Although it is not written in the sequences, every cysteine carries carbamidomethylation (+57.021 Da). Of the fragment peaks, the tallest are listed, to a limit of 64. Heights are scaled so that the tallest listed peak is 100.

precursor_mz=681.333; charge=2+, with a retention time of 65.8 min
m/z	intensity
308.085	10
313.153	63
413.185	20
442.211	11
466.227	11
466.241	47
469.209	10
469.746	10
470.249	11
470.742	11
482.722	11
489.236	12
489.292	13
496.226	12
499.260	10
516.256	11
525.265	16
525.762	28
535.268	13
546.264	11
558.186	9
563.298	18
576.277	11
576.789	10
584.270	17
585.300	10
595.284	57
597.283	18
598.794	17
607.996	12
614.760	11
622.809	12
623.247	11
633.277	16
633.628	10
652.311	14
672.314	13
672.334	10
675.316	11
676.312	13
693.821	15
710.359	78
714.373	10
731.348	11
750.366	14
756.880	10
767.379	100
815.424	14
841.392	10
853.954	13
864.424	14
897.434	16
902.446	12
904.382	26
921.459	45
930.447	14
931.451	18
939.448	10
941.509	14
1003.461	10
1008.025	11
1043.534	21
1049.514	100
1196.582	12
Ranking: {"ITHNPFGPGQFF": 0.99}
PTMs: none
Elemental formula: C66H88N16O16
Calculated monoisotopic mass: 1360.6564 Da
Share of listed intensity explained: 52%
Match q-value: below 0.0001
Protein: Galectin-4 (LGALS4, P56470)
Residues: 263-274
Taxon: Homo sapiens
Cleavage: one end was not made by the enzyme
Peak assignments:
y2	313.153
y5	595.284
y6	652.311
b4	466.241
b5	563.298
b6	710.359
b7	767.379
b8	864.424
b9	921.459
b10	1049.514
b10^2	525.265
b11	1196.582
b11^2	598.794
b5-NH3	546.264
b7-NH3	750.366
b10-H2O^2	516.256
precursor-H2O^2	672.334
int HNPF	496.226

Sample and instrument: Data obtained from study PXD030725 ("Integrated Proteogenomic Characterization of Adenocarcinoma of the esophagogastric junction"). The biological source of the sample is Homo sapiens. Experimental condition: material: esophagogastric junction tissue. Digest: trypsin. Data were collected on autoflex.